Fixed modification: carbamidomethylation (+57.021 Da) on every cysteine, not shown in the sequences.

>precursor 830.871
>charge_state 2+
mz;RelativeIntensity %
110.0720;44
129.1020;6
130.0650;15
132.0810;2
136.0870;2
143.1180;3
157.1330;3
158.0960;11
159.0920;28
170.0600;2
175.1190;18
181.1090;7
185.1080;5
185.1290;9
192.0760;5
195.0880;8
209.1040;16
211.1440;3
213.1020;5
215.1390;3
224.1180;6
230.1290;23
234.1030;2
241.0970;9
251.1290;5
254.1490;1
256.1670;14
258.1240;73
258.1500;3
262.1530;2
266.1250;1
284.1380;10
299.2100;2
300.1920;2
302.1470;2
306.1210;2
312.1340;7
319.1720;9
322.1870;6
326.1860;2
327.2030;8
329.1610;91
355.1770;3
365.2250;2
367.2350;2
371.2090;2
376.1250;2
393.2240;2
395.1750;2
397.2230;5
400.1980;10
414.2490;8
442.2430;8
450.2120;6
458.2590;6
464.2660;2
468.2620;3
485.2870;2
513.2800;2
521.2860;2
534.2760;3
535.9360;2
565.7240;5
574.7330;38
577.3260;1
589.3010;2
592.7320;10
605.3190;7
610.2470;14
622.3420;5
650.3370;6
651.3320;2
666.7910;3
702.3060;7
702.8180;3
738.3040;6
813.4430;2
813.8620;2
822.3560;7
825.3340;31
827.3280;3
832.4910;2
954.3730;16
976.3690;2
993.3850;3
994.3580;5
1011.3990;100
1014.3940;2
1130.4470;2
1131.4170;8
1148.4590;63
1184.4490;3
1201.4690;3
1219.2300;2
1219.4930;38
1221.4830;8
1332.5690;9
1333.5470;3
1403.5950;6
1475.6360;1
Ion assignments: 175.1190 [y1 +R]; 262.1530 [y2 +S]; 319.1720 [y3 +G]; 450.2120 [y4 +M]; 610.2470 [y5 +C]; 738.3040 [y6 +Q]; 825.3340 [y7 +S]; 954.3730 [y8 +E]; 1011.3990 [y9 +G]; 1148.4590 [y10 +H]; 574.7330 [y10 2+]; 1219.4930 [y11 +A]; 1332.5690 [y12 +L]; 666.7910 [y12 2+]; 1403.5950 [y13 +A]; 702.3060 [y13 2+]; 258.1240 [b2 +WA]; 329.1610 [b3 +A]; 442.2430 [b4 +L]; 513.2800 [b5 +A]; 650.3370 [b6 +H]; 302.1470 [y3-NH3]; 993.3850 [y9-H2O]; 994.3580 [y9-NH3]; 1130.4470 [y10-H2O]; 1131.4170 [y10-NH3]; 565.7240 [y10-H2O 2+]; 1201.4690 [y11-H2O]; 230.1290 [a2]; 414.2490 [a4]; 485.2870 [a5]; 622.3420 [a6]; 822.3560 [precursor-NH3 2+]; 157.1330 [int. AL-CO]; 181.1090 [int. AH-CO]; 185.1290 [int. AL]; 195.0880 [int. HG]; 209.1040 [int. AH]; 256.1670 [int. AAL]; 266.1250 [int. AHG]; 322.1870 [int. LAH]; 327.2030 [int. AALA]; 376.1250 [int. SQC]; 393.2240 [int. ALAH]; 110.0720 [imm(H)]; 159.0920 [imm(W)]
Peptide: WAALAHGESQCMGSR
How sure: very strong
Mods: only the fixed ones | Backbone bonds with an ion: 13 of 14 | Measured neutral mass: 1659.727 Da | Order taken from the database: W1-A2

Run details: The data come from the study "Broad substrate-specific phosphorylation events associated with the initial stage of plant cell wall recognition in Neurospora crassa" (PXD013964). Sample: Neurospora crassa. The digest was prepared with trypsin. Instrument | Q Exactive.